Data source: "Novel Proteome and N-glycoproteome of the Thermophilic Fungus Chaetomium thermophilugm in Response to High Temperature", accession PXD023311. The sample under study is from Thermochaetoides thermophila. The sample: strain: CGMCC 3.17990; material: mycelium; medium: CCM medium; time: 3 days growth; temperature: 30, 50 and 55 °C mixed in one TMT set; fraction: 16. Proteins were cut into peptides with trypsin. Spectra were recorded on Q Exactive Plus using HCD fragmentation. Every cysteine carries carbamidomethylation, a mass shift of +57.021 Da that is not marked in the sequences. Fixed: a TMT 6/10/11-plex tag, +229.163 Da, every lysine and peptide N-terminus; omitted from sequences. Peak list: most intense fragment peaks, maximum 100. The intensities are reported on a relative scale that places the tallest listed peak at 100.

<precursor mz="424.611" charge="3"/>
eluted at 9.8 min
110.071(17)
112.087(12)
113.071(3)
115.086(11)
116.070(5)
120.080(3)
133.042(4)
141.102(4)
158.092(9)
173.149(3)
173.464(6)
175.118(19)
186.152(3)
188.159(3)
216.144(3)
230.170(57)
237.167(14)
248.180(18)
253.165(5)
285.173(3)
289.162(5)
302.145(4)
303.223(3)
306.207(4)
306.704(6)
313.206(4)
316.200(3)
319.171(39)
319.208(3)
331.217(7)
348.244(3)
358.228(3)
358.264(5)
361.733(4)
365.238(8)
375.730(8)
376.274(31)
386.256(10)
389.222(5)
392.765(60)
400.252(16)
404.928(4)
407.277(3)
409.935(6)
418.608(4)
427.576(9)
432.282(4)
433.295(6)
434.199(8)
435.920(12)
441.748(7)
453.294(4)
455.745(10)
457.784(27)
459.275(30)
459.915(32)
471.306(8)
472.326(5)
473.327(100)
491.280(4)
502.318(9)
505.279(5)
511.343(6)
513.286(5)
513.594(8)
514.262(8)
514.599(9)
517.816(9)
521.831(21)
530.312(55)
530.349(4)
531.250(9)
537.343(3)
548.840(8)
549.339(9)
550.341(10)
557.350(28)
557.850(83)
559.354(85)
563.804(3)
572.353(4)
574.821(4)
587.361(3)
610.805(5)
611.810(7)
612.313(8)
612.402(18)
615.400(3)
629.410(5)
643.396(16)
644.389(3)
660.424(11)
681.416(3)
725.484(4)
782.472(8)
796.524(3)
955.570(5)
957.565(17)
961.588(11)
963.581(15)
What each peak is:
112.087,immonium R-NH3
230.170,tag ion
237.167,y(2)²⁺
303.223,a(1)
306.704,y(3)-NH3²⁺
331.217,b(1)
358.264,y(1)-H2O
376.274,y(1)
400.252,b(5)²⁺
407.277,y(5)²⁺
418.608,precursor-H2O³⁺
459.275,b(2)
471.306,y(6)²⁺
473.327,y(2)
502.318,a(3)
513.286,b(3)-NH3
530.312,b(3)
612.402,y(3)-NH3
615.400,a(4)
643.396,b(4)
725.484,y(4)-NH3
782.472,b(5)-NH3
796.524,y(5)-NH3
Best candidate: TQALRPK (confidence 0.99)
Intensity explained: 33%
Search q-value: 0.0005
Species: Chaetomium thermophilum
Observed mass: 1270.811 Da